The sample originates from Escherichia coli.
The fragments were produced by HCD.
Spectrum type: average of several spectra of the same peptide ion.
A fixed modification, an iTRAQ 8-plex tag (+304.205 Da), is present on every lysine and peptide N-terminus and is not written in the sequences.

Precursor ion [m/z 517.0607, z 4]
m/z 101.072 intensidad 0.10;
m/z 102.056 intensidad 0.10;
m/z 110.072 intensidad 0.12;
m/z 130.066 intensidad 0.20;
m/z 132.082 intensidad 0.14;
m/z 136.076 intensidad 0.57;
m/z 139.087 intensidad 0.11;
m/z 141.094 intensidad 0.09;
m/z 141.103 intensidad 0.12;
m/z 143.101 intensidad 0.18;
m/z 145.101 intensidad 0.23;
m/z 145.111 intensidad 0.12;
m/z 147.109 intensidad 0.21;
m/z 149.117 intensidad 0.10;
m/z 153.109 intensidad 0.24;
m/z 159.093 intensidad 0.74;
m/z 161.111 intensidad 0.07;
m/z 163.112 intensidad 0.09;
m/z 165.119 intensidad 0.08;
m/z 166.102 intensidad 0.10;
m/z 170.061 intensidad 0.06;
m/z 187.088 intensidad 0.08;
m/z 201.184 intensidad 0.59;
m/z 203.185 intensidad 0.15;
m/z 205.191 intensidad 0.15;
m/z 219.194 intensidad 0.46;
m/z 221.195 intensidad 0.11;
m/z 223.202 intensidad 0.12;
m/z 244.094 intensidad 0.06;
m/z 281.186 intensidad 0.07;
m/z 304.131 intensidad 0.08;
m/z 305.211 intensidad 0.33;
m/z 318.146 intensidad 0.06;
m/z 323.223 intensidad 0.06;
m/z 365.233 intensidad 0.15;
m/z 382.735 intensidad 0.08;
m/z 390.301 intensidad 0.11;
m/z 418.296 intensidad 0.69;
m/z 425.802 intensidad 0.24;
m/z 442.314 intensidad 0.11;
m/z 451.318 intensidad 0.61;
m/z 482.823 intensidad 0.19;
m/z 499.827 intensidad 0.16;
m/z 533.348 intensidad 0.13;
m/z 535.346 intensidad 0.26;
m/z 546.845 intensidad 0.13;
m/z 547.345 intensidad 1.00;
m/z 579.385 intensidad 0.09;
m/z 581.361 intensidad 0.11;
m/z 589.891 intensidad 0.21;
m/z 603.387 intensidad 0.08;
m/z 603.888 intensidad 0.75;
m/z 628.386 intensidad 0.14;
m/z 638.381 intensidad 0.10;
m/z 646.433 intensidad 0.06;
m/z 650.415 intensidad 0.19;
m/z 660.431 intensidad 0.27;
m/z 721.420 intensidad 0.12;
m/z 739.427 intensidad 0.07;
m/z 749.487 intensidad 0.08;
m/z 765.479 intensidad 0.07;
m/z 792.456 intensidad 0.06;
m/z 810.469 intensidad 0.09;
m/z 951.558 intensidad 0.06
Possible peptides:
1. IYGTAWADKK (confidence 99%)
PTMs: only the fixed ones
Calculated monoisotopic mass: 2064.2136 Da
Cleavages seen: 9 of 9
Source protein: Threonine--tRNA ligase (thrS, P0A8M3)
Residues: 218-227
Order not shown by the fragments: none
Peak identities: 451.318 is y1, 442.314 is y2++, 499.827 is y3++, 535.346 is y4++, 628.386 is y5++, 418.296 is b1, 581.361 is b2, 638.381 is b3, 739.427 is b4, 810.469 is b5, 721.420 is b4-H2O, 792.456 is b5-H2O, 390.301 is a1, 136.076 is imm Y, 159.093 is imm W, 305.211 is whole tag